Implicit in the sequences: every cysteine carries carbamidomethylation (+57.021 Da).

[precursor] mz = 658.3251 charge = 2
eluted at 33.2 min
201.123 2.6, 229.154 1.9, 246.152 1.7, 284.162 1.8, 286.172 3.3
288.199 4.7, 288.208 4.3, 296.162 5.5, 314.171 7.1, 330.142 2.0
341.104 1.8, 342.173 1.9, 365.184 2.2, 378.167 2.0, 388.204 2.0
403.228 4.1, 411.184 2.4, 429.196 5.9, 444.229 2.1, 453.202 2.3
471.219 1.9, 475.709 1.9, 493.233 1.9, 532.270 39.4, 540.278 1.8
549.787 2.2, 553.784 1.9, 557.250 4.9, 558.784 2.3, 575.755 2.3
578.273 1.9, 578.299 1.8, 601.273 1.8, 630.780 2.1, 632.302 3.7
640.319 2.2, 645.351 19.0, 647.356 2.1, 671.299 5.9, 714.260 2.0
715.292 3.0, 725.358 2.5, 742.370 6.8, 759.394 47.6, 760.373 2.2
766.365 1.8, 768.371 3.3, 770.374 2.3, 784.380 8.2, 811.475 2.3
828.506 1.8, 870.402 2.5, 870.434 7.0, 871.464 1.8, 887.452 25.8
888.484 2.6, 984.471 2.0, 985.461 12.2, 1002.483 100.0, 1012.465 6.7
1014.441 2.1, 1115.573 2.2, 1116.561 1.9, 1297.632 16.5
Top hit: (+27.99)-ATIDQNLEDLR (probable)
Mods: formylation on the N-terminus
Formula: C54H90N16O22
Calculated monoisotopic mass: 1314.6416 Da
Share of listed intensity explained: 75%
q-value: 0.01
Species: Mus musculus
Stretches of unproven order: A1-T2, L10-R11
Fragment annotation: 286.17 (a3) | 288.20 (y2) | 296.16 (b3-H2O) | 314.17 (b3) | 403.23 (y3) | 411.18 (b4-H2O) | 429.20 (b4) | 444.23 (y7++) | 471.22 (internal IDQN) | 493.23 (y8-NH3++) | 532.27 (y4) | 557.25 (b5) | 645.35 (y5) | 671.30 (b6) | 742.37 (y6-NH3) | 759.39 (y6) | 766.37 (b7-H2O) | 784.38 (b7) | 870.43 (y7-NH3) | 887.45 (y7) | 984.47 (y8-H2O) | 985.46 (y8-NH3) | 1002.48 (y8) | 1115.57 (y9)

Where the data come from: In terms of species, the sample is from Mus musculus. Peptides were produced with trypsin as the protease. Spectrometer: timsTOF Pro 2.